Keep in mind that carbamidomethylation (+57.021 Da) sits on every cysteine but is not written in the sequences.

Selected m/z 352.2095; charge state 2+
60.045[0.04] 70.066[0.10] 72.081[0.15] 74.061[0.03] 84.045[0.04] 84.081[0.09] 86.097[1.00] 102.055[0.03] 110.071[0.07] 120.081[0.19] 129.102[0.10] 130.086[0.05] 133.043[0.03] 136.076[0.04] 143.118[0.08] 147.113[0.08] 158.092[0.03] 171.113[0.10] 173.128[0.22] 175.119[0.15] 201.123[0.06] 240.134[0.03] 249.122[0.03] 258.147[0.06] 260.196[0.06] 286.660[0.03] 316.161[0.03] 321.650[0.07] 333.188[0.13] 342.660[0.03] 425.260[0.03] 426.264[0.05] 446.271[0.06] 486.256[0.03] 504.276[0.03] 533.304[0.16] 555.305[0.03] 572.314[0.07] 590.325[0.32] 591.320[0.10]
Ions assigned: S immonium (60.045), L/I immonium (86.097), a2 (143.118), y1-NH3 (158.092), b2 (171.113), internal SL-CO (173.128), y1 (175.119), internal SL (201.123), b3-H2O (240.134), b3 (258.147), y6-H2O²⁺ (286.660), y3-NH3 (316.161), y3 (333.188), y4 (446.271), y5 (533.304), y6-H2O (572.314), y6 (590.325)
Best hit: LGSLSAR [99%]
PTMs: none; Calculated mass: 702.4024 Da; Error: +2.9 ppm; Intensity explained: 64%; Stretches of unproven order: S5-A6

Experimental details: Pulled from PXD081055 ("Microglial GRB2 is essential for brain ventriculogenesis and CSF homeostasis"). The biological source of the sample is Mus musculus. Experimental condition: material: whole brain; genotype: microglia-specific Grb2 knockout (Cx3cr1-Cre Grb2 fl/fl); health: hydrocephalus. Digestion was done with trypsin. Recorded with HCD fragmentation (instrument: Q Exactive Plus).